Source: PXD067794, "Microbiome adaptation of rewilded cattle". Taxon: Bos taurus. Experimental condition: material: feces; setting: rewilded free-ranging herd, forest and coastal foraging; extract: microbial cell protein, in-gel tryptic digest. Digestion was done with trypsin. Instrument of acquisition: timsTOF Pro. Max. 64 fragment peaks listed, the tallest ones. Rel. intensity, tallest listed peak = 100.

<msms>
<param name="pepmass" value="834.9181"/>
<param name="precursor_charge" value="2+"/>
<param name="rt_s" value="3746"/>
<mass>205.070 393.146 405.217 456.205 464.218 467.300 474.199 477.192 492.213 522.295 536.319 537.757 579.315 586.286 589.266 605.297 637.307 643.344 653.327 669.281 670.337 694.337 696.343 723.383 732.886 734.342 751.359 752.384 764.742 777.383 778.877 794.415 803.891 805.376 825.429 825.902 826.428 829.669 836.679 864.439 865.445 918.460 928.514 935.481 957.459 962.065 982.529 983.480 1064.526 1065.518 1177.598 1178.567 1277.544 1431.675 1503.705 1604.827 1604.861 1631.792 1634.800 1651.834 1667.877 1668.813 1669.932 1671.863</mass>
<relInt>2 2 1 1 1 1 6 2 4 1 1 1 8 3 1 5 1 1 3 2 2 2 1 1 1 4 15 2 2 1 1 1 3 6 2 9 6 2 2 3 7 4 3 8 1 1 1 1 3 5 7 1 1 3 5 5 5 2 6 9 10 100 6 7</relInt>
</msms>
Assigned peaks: 393.15 (b4), 464.22 (a5), 474.20 (b5-H2O), 492.21 (b5), 522.30 (y4), 579.32 (y5), 605.30 (b6), 670.34 (b7-CH4SO), 694.34 (y6), 732.89 (y14++), 734.34 (b7), 751.36 (y7), 752.38 (y15-H2O++), 777.38 (a8), 805.38 (b8), 825.90 (p-H2O++), 864.44 (y8), 918.46 (b9), 935.48 (y9), 957.46 (b10-H2O), 1064.53 (y10), 1177.60 (y11), 1668.81 (p)
Ranked matches:
- M[+15.9949]GTSVLEALGDGEFVK (highly likely)
Calculated mass: 1667.8076 Da; Precursor error: +8.4 ppm; Intensity explained: 62%; Bond coverage: 10 of 15; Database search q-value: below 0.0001; Source protein: Phosphoenolpyruvate carboxykinase, cytosolic [GTP] (PCK1, Q8HYZ4); Location: 176-191; Precursor neutral mass: 1667.822 Da; Residues whose order the peaks leave open: M1-G2, T3-S4, E13-K16